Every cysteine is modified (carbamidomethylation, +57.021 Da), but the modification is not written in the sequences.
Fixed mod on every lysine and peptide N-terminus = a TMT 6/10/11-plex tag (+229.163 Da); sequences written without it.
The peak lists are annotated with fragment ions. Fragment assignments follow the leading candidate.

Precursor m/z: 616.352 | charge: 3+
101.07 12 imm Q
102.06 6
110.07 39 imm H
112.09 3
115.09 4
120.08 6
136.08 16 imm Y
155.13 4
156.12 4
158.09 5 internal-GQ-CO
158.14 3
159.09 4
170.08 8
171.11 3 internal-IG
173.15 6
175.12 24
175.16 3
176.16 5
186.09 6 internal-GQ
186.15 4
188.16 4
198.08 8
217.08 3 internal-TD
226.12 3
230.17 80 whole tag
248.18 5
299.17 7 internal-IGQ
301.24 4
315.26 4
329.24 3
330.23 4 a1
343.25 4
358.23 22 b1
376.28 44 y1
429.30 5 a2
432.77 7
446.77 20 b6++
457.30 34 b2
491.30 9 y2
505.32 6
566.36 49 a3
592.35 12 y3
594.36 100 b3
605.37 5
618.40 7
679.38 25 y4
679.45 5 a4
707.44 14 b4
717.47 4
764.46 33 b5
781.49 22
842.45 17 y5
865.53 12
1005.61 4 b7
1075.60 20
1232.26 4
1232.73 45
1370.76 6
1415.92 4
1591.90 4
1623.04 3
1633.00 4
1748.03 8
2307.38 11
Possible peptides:
1. QVHIGQLYSTDK | very high
Modifications: only the fixed ones
Calculated monoisotopic mass: 1846.0354 Da
Intensity explained: 66%
From protein: LYR motif-containing protein 4 (LYRM4, Q9HD34)
Protein positions: 69-80
Precursor neutral mass: 1846.034 Da
Stretches of unproven order: none

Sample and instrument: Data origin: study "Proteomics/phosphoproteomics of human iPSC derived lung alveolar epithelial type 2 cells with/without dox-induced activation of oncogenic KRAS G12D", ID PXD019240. The sample was prepared from Homo sapiens. Sample details: strain: iPSC line with NKX2-1 GFP and SFTPC tdTomato reporters; material: iPSC-derived alveolar epithelial type 2 cells; genotype: doxycycline-inducible KRAS G12D in AAVS1; extract: whole proteome; tmt mix: doxycycline vs vehicle. Protease used: trypsin. Note that the instrument was Q Exactive HF-X. Where isotope peaks gave a fragment's charge, it was converted to its singly charged m/z.